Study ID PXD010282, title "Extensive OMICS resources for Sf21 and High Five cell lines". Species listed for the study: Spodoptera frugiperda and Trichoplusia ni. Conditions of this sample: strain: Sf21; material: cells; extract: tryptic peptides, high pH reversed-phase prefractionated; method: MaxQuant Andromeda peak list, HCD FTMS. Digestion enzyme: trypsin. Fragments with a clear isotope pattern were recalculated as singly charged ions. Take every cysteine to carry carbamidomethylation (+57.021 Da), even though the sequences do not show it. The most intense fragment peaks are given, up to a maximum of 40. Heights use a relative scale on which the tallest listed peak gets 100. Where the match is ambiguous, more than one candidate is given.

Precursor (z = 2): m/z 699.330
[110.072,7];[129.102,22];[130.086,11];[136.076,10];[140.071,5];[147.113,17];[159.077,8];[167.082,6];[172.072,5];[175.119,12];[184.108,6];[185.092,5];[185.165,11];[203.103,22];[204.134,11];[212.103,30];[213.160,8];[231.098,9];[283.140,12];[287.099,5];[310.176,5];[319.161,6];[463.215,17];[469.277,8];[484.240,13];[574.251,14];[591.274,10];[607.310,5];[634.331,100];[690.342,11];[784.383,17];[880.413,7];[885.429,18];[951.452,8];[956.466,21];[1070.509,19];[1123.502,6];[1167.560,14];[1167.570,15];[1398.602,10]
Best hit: TEPNATSNVSSYK
Confidence: near certain, 99%
Modifications: none
Molecular formula: C58H92N16O24
Intensity explained: 38%
Cleavages seen: 8 of 12
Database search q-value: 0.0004
Species: Spodoptera frugiperda
Order taken from the database: T1-E2, S7-V9
Fragment annotation: y1-H2O (129.102), y1-NH3 (130.086), imm(Y) (136.076), y1 (147.113), a2 (203.103), b2 (231.098), int(PNA) (283.140), y2 (310.176), y4 (484.240), y7 (784.383), y8 (885.429), y9 (956.466), y10 (1070.509), y11 (1167.560)